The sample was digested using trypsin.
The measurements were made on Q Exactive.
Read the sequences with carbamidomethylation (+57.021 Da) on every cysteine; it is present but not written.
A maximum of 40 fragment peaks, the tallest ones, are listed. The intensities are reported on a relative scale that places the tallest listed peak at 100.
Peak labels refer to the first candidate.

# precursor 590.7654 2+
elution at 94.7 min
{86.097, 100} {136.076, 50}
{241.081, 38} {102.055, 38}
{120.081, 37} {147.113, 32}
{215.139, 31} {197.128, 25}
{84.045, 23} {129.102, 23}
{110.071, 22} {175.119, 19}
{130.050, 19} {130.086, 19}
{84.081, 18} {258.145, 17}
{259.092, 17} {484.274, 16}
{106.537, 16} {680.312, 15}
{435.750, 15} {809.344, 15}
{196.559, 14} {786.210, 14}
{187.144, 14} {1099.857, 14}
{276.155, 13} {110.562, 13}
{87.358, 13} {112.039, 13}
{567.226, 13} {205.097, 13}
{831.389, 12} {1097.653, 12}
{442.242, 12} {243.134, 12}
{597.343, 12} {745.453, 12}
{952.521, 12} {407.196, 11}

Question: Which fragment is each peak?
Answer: 147.113 = y1 +K, 276.155 = y2 +E, 407.196 = y3 +M, 567.226 = y4 +C, 680.312 = y5 +I, 130.050 = b1 +(+42.01)-S, 259.092 = b2 +E, 129.102 = y1-H2O, 130.086 = y1-NH3, 258.145 = y2-H2O, 241.081 = b2-H2O, 102.055 = a1, 215.139 = internal EL-CO, 243.134 = internal EL, 84.045 = E-H2O immonium, 84.081 = K-NH3 immonium, 86.097 = L/I immonium

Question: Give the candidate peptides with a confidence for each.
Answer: {"(+42.01)-SELEICMEK": "confident"}

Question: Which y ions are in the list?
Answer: y1, y2, y3, y4 and y5.

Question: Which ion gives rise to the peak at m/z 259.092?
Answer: Ion: b2. m/z: 259.092. Corresponds to the first 2 residues (SE), charge 1+.

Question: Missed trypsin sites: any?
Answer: None present.